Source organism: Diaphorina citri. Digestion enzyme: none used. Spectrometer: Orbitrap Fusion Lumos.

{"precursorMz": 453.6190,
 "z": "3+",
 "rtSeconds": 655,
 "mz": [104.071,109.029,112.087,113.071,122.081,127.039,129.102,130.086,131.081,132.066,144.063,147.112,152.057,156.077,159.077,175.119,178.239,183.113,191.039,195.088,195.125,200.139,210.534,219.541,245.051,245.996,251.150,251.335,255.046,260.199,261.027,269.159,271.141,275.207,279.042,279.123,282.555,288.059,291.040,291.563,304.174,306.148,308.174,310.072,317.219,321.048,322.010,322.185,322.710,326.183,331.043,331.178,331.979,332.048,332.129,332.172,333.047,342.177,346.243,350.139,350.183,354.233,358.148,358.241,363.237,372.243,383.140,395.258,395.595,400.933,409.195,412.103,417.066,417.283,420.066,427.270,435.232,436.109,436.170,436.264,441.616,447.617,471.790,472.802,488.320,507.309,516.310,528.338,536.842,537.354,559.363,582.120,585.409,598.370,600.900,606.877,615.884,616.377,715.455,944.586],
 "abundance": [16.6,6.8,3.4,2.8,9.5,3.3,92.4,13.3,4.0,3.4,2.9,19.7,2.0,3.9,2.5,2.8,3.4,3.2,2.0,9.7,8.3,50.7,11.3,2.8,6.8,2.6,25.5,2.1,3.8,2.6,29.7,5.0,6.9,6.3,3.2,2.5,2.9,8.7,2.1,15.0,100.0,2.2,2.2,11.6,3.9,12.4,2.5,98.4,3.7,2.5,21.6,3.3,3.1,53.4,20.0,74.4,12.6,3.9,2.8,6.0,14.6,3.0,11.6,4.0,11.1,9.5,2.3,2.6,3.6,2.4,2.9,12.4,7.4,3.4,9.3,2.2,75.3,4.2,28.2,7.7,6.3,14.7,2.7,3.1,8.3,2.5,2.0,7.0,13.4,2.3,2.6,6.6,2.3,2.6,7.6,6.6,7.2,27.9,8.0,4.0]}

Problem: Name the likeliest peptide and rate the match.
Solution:
* GTKKTKVGAAAAKK	99%

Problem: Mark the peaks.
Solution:
  129.102 y1-H2O
  130.086 y1-NH3
  131.081 a2
  147.112 y1
  159.077 b2
  269.159 b3-H2O
  275.207 y2
  322.710 b6 2+
  346.243 y3
  363.237 b7-H2O 2+
  372.243 b7 2+
  400.933 y12 3+
  417.283 y4
  427.270 b9-H2O 2+
  436.264 b9 2+
  447.617 prec-H2O 3+
  471.790 b10 2+
  472.802 y10 2+
  488.320 y5
  507.309 b11 2+
  516.310 b5
  528.338 y11-NH3 2+
  536.842 y11 2+
  559.363 y6
  598.370 b13-NH3 2+
  600.900 y12 2+
  606.877 b13 2+
  616.377 y7
  715.455 y8
  944.586 y10